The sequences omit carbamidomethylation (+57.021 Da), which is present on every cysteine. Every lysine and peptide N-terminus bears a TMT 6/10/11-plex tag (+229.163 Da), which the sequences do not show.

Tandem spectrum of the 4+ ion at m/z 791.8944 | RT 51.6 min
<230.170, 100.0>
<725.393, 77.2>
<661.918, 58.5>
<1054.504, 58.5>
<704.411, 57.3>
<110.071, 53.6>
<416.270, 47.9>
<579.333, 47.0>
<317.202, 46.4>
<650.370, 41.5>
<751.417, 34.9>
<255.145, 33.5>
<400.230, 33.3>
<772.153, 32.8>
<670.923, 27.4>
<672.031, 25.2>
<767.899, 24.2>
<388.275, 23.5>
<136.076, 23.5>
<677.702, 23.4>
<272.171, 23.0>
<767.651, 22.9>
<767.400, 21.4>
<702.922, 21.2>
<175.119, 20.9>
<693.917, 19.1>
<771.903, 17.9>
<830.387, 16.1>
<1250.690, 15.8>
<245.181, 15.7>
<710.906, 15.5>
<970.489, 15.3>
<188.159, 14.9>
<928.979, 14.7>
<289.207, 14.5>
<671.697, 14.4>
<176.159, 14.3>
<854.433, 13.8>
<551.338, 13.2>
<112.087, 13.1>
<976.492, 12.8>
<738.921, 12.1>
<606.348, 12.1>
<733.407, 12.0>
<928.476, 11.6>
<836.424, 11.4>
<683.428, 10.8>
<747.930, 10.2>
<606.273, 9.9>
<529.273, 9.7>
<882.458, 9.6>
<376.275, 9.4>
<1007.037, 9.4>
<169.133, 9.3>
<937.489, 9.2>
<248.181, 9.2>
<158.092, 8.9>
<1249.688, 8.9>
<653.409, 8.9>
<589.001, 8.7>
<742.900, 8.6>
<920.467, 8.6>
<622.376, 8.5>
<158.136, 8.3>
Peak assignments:
175.119,y1
272.171,y2
400.230,y3
529.273,y4
725.393,y6
854.433,y7
606.348,y8++
704.411,y10++
317.202,b1
416.270,b2
579.333,b3
650.370,b4
751.417,b5
882.458,b6
1054.504,b8
158.092,y1-NH3
255.145,y2-NH3
836.424,y7-H2O
738.921,y11-H3PO4++
1007.037,y15-H3PO4++
733.407,b5-H2O
830.387,b13-H3PO4++
289.207,a1
388.275,a2
551.338,a3
622.376,a4
767.400,precursor-H3PO4++++
683.428,PVKE internal
110.071,imm(H)
112.087,imm(R-NH3)
136.076,imm(Y)
230.170,intact tag
767.651,precursor-H3PO4++++ iso1
767.899,precursor-H3PO4++++ iso2
Sequence: SVYATMGDHENRS(ph)PVKEPVEQPR [secure, 99%]
Molecular formula: C127[13C]8H217N36[15N]2O45PS
Calculated mass: 3163.5527 Da
Explained intensity: 67%
Protein match: Msx2-interacting protein (SPEN, Q96T58)
Neutral mass: 3163.548 Da
Residues whose order the peaks leave open: G7-D8, H9-S13, P14-V15, P18-V19

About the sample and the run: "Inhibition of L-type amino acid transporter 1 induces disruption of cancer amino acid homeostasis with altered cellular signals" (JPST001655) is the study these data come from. Sample origin: Homo sapiens. Recorded for this sample: material: biliary tract cancer cells; strain: KKU-213; time: 30 min; extract: Fe(III)-IMAC phosphopeptide enrichment. Protease for the digest: trypsin. Analysis was carried out on Q Exactive.